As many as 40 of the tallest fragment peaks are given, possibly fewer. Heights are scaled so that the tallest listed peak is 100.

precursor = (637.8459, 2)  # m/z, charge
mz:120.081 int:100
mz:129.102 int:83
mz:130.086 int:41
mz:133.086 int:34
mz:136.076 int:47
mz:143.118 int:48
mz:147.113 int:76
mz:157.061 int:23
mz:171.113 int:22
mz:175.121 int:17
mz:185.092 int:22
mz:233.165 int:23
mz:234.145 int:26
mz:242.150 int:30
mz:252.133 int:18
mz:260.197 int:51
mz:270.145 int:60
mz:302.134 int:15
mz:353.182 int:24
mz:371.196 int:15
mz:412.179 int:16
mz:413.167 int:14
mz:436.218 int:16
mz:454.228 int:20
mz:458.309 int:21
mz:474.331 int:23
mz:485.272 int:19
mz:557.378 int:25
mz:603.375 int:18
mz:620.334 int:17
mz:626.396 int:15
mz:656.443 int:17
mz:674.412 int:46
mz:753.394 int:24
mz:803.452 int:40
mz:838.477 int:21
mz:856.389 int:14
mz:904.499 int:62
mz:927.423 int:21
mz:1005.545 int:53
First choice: (fo)-QLTTEAETILK (prob. 90%)
PTMs: formylation on the N-terminus | Chemical formula: C55H95N13O21 | Mass error: +0.5 ppm | Explained intensity: 55% | Bonds covered: 9 of 10 | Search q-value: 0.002 | Protein: ATP synthase subunit alpha (atpA, A0A6B7IHV9) | Residues: 479-489 | Stretches of unproven order: T8-I9
Interpreted peaks: 129.10 y1-H2O, 130.09 y1-NH3, 147.11 y1, 157.06 b1, 242.15 a2, 252.13 b2-H2O, 260.20 y2, 270.15 b2, 302.13 internal-TEA, 353.18 b3-H2O, 371.20 b3, 454.23 b4-H2O, 474.33 y4, 603.38 y5, 674.41 y6, 803.45 y7, 904.50 y8, 1005.55 y9

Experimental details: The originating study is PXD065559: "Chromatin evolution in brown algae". Recorded for this sample: organism: Undaria pinnatifida; medium: Provasoli enriched seawater; extract: acid-extracted histones, in-gel trypsin digest; method: Orbitrap Astral, data-dependent acquisition. Proteins were proteolysed with trypsin. The fragmentation method was HCD.